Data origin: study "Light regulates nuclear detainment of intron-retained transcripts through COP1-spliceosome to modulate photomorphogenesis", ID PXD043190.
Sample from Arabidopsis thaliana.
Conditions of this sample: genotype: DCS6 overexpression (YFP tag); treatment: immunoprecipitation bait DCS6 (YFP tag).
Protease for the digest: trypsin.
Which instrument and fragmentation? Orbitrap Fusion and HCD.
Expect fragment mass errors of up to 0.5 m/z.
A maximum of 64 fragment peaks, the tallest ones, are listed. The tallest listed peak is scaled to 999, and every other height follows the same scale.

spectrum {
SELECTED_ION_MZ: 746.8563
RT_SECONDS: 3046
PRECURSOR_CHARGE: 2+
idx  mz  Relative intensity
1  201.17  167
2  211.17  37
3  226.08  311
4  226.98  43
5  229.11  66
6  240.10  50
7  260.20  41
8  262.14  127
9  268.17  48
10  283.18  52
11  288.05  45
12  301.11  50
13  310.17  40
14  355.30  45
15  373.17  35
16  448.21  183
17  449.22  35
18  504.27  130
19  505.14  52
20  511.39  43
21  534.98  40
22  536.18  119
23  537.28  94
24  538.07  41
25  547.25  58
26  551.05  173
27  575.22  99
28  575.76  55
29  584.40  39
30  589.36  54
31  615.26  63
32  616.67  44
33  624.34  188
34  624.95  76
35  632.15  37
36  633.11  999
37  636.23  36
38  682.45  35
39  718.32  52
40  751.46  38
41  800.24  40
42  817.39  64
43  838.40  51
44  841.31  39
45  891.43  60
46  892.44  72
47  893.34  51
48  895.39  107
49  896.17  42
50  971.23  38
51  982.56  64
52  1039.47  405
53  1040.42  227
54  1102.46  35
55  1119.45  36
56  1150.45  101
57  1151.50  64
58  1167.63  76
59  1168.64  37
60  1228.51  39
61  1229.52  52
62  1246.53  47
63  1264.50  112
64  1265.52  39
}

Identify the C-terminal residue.
K = lysine.

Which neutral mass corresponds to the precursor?
Subtract 1.00728 from the m/z and multiply the result by 2: 1491.698 Da.

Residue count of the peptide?
14 amino acid residues.

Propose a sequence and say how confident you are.
EVPQGSGSGFVWDK - high

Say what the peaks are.
201.17 a2
211.17 b2-H2O
229.11 b2
262.14 y2
448.21 y3
449.22 y3 iso1
547.25 y4
575.22 y11-H2O^2
584.40 y11^2
633.11 y12^2
682.45 y13^2
751.46 y6
838.40 y7
895.39 y8
982.56 y9
1039.47 y10
1040.42 y10 iso1
1150.45 y11-NH3
1151.50 y11-NH3 iso1
1167.63 y11
1168.64 y11 iso1
1246.53 y12-H2O
1264.50 y12
1265.52 y12 iso1

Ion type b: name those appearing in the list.
b2.